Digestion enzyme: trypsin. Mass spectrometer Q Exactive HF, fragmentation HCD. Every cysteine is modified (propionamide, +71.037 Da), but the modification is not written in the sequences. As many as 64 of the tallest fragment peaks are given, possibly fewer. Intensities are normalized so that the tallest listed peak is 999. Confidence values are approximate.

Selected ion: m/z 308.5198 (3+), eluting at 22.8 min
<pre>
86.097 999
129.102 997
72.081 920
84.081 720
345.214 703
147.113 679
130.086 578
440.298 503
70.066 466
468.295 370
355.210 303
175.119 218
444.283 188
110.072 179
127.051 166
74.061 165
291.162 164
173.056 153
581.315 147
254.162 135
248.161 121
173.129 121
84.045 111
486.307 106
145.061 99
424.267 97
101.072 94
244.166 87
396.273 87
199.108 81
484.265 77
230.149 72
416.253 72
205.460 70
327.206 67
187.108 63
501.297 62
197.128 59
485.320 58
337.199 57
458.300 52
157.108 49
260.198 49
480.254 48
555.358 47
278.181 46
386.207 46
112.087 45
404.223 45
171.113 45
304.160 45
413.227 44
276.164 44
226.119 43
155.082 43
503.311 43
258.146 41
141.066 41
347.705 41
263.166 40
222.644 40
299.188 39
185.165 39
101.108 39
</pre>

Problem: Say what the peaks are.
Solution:
m/z 70.066: immonium P
m/z 74.061: a1
m/z 84.081: immonium K-NH3
m/z 86.097: immonium L/I
m/z 101.108: immonium K
m/z 110.072: immonium H
m/z 112.087: immonium R-NH3
m/z 157.108: y1-H2O
m/z 175.119: y1
m/z 230.149: b2
m/z 276.164: y2
m/z 291.162: y5++
m/z 347.705: y6++
m/z 413.227: y3
m/z 484.265: y4
m/z 581.315: y5

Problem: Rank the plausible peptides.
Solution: TKIPAHTR
Match confidence: 99%
Other contenders: none

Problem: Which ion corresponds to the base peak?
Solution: Ion: immonium L/I. m/z: 86.097. Corresponds to the immonium ion of leucine or isoleucine.

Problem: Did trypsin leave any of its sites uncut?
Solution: The peptide has 1, after K2.

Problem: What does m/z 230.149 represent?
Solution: Identity of m/z 230.149: b2 - the first 2 residues (TK), charge 1+.